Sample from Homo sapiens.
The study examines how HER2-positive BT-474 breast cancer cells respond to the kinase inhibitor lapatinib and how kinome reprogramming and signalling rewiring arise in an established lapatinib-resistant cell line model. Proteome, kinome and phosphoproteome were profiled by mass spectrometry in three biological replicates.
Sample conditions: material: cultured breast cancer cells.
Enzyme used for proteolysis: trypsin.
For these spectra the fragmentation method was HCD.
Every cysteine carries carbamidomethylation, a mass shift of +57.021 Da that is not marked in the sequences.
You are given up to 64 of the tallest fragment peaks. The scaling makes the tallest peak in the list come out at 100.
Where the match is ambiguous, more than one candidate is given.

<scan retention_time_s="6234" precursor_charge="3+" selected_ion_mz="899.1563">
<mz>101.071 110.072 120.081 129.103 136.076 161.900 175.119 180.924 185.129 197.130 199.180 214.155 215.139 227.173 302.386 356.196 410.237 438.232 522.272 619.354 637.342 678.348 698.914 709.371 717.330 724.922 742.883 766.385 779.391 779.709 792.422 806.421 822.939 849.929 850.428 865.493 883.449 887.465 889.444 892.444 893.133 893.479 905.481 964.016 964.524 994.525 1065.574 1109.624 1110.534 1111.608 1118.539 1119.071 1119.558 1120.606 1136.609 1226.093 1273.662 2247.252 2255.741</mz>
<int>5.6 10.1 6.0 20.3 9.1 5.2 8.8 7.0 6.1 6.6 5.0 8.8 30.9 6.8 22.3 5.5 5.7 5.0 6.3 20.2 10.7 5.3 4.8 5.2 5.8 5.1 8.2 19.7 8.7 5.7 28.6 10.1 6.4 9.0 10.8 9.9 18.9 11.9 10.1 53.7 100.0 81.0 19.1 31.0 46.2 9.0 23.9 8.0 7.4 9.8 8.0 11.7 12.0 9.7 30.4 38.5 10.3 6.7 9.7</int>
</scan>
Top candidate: KLN[Deamidated]VNAKPFVPNVHAAEFVPSFLR
How sure: 75%
Alternatives: KLNVNAKPFVPNVHAAEFVPSFLR via the M+1 peak (confidence 10%); KLNVN[Deamidated]AKPFVPNVHAAEFVPSFLR (confidence 5%)
Ion assignments (top candidate):
immonium H: 110.072
immonium F: 120.081
y(1): 175.119
internal-VPNV: 410.237
y(5): 619.354
y(11)++: 637.342
y(14)++: 792.422
y(7): 865.493
p-NH3+++: 893.479
y(17)++: 964.016
y(17)++ isotope: 964.524
y(9): 1065.574
y(20)-H2O++: 1111.608
y(20)++: 1120.606
y(10): 1136.609
y(11): 1273.662